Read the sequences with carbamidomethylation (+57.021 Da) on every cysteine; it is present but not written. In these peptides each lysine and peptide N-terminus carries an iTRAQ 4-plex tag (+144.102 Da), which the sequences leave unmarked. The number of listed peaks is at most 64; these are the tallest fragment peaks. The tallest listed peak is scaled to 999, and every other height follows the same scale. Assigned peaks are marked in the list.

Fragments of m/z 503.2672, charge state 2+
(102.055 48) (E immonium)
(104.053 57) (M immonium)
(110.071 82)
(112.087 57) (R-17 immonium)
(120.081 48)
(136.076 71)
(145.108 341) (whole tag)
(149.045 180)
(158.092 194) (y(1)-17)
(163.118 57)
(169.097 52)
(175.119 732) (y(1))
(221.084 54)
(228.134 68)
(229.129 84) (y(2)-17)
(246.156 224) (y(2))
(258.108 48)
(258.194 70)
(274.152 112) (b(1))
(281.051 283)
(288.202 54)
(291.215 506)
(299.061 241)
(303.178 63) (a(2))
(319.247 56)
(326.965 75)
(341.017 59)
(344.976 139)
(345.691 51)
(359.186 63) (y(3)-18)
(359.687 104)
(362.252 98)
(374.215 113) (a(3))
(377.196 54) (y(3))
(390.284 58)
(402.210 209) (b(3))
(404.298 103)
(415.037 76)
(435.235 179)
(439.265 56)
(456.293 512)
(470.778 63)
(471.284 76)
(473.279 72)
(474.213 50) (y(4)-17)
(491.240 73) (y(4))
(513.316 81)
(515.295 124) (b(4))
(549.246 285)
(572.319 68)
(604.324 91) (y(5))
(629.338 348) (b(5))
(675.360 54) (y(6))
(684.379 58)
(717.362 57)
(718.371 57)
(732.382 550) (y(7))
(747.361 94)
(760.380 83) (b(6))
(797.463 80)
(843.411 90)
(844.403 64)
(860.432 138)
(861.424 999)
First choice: EGALNMAR, almost certain
Calculated monoisotopic mass: 1004.5195 Da
Error: +0.3 ppm
Protein's organism: Mus musculus
Neutral mass: 1004.520 Da
Order not shown by the fragments: none

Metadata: The sample is from Mus musculus. Sample details: material: sperm; itraq mix: Cmtm4 knockout and wild type. Enzymatic digestion was performed using trypsin. For these measurements the instrument was Q Exactive.